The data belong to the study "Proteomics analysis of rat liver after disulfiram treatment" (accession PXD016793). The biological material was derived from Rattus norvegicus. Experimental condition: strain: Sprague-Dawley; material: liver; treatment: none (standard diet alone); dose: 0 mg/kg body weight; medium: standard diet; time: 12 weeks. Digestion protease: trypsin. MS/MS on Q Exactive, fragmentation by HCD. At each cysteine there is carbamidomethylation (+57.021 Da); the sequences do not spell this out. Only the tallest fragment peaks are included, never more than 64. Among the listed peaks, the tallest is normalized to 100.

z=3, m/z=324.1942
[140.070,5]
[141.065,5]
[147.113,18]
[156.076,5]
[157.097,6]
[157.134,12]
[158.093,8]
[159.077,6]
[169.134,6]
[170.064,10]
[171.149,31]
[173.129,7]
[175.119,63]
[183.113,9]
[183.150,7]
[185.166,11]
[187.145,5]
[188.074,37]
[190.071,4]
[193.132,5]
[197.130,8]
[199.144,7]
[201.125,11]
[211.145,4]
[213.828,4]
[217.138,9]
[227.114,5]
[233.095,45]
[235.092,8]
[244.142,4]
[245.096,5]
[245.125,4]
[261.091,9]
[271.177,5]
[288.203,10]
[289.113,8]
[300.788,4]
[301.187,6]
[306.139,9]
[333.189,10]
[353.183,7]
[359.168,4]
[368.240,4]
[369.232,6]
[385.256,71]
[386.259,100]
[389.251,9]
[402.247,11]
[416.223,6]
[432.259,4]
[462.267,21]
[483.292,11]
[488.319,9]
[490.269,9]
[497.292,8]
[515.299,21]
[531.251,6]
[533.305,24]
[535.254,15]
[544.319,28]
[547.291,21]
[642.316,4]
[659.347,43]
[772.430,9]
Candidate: VVLDSRPGK (confidence 95%)
Calculated monoisotopic mass: 969.5607 Da | Precursor mass error: +0.0 ppm | Share of listed intensity explained: 16% | Backbone bonds with an ion: 5 of 8 | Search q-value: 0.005
Assigned peaks:
[140.070,5] <?>
[141.065,5] <?>
[147.113,18] <y(1)+>
[156.076,5] <?>
[157.097,6] <?>
[157.134,12] <?>
[158.093,8] <?>
[159.077,6] <?>
[169.134,6] <?>
[170.064,10] <?>
[171.149,31] <a(2)+>
[173.129,7] <?>
[175.119,63] <?>
[183.113,9] <?>
[183.150,7] <?>
[185.166,11] <?>
[187.145,5] <?>
[188.074,37] <?>
[190.071,4] <?>
[193.132,5] <?>
[197.130,8] <?>
[199.144,7] <b(2)+>
[201.125,11] <?>
[211.145,4] <?>
[213.828,4] <?>
[217.138,9] <?>
[227.114,5] <?>
[233.095,45] <?>
[235.092,8] <?>
[244.142,4] <?>
[245.096,5] <?>
[245.125,4] <?>
[261.091,9] <?>
[271.177,5] <?>
[288.203,10] <?>
[289.113,8] <?>
[300.788,4] <?>
[301.187,6] <y(3)+>
[306.139,9] <?>
[333.189,10] <?>
[353.183,7] <?>
[359.168,4] <?>
[368.240,4] <?>
[369.232,6] <?>
[385.256,71] <?>
[386.259,100] <?>
[389.251,9] <?>
[402.247,11] <?>
[416.223,6] <?>
[432.259,4] <?>
[462.267,21] <?>
[483.292,11] <?>
[488.319,9] <?>
[490.269,9] <?>
[497.292,8] <?>
[515.299,21] <?>
[531.251,6] <?>
[533.305,24] <?>
[535.254,15] <?>
[544.319,28] <y(5)+>
[547.291,21] <?>
[642.316,4] <y(6)-NH3+>
[659.347,43] <y(6)+>
[772.430,9] <y(7)+>